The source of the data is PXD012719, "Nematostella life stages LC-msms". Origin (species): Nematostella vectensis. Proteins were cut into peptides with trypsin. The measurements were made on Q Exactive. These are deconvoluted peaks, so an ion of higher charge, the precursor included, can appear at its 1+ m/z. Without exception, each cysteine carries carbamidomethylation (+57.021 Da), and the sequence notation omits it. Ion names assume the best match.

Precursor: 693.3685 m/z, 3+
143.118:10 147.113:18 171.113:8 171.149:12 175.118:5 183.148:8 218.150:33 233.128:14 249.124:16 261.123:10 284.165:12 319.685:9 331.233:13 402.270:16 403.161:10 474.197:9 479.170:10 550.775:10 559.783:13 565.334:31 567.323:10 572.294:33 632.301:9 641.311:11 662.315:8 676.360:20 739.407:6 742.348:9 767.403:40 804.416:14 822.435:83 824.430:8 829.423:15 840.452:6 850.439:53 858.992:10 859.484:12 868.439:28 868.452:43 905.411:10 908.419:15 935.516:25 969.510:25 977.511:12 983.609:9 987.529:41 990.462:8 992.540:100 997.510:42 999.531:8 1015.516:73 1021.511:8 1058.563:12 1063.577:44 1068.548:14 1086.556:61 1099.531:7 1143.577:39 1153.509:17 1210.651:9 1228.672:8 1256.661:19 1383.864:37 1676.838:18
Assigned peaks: 992.54 (y9), 822.44 (y7), 1015.52 (b9), 1086.56 (b10), 850.44 (b8-H2O), 1063.58 (y10), 868.45 (b8), 997.51 (b9-H2O), 987.53 (a9), 767.40 (b7), 1143.58 (b11), 572.29 (b11^2+), 218.15 (y2), 565.33 (y5), 868.44 (y16^2+), 935.52 (y8), 676.36 (y6-NH3), 1256.66 (b12), 147.11 (y1), 1676.84 (b15), 402.27 (y4), 249.12 (internal TF), 804.42 (y7-H2O), 1068.55 (b10-H2O), 331.23 (y3), 284.17 (b5^2+), 1058.56 (a10), 143.12 (internal GL-CO), 567.32 (b5), 319.69 (b6^2+), 1210.65 (y11), 171.11 (internal GL), 1228.67 (a12), 739.41 (a7), 840.45 (a8)
Best hit: KLTSHAETFAGLEQYAIAK
Est. probability: 99%
Next best: none in contention
PTMs: none | Error: -0.4 ppm | Intensity explained: 75% | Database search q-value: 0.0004 | Protein match: T-complex protein 1 subunit theta (NEMVEDRAFT_v1g244189, A7SBU6) | Organism: Nematostella vectensis | Order not shown by the fragments: K1-T3, S4-H5, E13-Q14